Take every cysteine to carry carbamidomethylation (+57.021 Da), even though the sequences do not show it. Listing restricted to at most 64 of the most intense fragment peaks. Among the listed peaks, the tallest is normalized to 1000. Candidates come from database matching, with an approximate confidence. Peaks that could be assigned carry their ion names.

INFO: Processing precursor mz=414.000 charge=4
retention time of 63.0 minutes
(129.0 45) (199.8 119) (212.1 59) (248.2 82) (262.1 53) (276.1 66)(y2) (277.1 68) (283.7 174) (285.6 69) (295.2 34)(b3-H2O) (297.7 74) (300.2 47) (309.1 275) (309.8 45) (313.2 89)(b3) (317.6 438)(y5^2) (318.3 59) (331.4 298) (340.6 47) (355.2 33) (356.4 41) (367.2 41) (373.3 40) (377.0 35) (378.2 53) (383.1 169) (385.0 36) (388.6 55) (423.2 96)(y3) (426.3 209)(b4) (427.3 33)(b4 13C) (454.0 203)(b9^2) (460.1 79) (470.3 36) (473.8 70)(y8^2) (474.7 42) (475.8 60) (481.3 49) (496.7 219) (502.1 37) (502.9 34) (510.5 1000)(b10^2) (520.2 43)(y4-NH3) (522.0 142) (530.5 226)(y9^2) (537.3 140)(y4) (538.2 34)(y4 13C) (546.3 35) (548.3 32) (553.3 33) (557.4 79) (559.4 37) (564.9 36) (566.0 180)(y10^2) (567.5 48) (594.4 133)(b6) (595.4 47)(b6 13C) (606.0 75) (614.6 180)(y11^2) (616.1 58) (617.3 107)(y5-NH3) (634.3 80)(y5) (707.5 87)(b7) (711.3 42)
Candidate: AKLLPAIKAIPNM(ox)KE
Certainty: confident
Molecular formula: C75H133N19O20S; Calculated mass: 1651.9695 Da; Bonds covered: 10 of 14; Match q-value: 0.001; Observed mass: 1651.971 Da; Specificity: one end was not made by the enzyme; Order not fixed by the main ion series: A1-L3, K8-A9, K14-E15

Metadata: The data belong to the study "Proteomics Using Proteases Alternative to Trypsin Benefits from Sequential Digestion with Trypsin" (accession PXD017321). The sample analysed here came from Schizosaccharomyces pombe OY26. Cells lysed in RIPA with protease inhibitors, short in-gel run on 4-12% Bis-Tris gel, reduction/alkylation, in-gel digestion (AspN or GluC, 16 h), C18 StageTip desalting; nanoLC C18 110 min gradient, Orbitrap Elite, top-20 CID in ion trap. Recorded for this sample: strain: oy26; material: whole cell lysate; extract: in-gel digest with GluC. Proteolysis was carried out with Glu-C. Run on LTQ Orbitrap Elite, fragmented with CID. Fragment m/z values are accurate only to about 0.5.